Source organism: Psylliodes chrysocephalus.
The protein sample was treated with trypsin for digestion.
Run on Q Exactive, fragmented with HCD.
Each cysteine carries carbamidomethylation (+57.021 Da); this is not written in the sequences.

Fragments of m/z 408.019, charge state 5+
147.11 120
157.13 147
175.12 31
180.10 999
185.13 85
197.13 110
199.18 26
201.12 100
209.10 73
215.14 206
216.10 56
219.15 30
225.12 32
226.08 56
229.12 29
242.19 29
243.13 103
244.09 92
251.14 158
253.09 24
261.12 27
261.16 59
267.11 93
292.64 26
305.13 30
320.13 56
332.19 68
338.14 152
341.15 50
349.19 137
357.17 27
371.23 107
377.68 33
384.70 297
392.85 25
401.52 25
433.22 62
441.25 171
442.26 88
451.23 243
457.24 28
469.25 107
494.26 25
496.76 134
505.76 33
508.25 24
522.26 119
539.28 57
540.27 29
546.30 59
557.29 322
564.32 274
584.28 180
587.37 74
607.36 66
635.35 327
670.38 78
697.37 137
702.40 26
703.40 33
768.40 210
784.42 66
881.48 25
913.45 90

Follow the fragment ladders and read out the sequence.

The precursor, m/z 408.019 with charge state 5+, has neutral mass 2035.059 Da.

y ions in order from the C-terminus, measured from water plus a proton (19.018):
y1 147.11: +128.09 = K
y2 261.16: +114.05 = N
y3 332.19: +71.03 = A
y4 469.25: +137.06 = H
y5 584.28: +115.03 = D
y6 697.37: +113.09 = L/I
y7 768.40: +71.03 = A
y8 881.48: +113.08 = L/I
Step from the final y ion to the whole peptide (MH+): 1154.59 = unidentified residues

b series read N-terminus first; origin at a proton (1.007):
b2 242.19: +241.18 = perhaps K + L/I (order unknown)
b3 371.23: +129.04 = E
b4 442.26: +71.03 = A
b5 557.29: +115.03 = D
b6 670.38: +113.09 = L/I
b7 784.42: +114.04 = N
b8 913.45: +129.03 = E

Given the precursor mass, the b ion at 913.45 and the y ion at 881.48 break bonds that are 242.14 apart: perhaps E + L/I, or K + N (order unknown)

That gives [241.18 Da]EADLNE[242.14 Da]LALDHANK; these steps do not settle the rest. L = Leu or Ile.

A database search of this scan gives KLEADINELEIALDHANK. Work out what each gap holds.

Gap 241.18 -> KL (241.179)
Gap 242.14 -> LE (242.127)
The whole peptide comes to 2035.059 Da, against 2035.059 measured.

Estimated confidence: secure
Fragment assignments: 147.11 y1 | 242.19 b2 | 261.16 y2 | 292.64 y5++ | 332.19 y3 | 349.19 y6++ | 371.23 b3 | 384.70 y7++ | 441.25 y8++ | 442.26 b4 | 457.24 b8++ | 469.25 y4 | 496.76 y9-H2O++ | 505.76 y9++ | 539.28 b5-H2O | 540.27 b5-NH3 | 557.29 b5 | 584.28 y5 | 670.38 b6 | 697.37 y6 | 768.40 y7 | 784.42 b7 | 881.48 y8 | 913.45 b8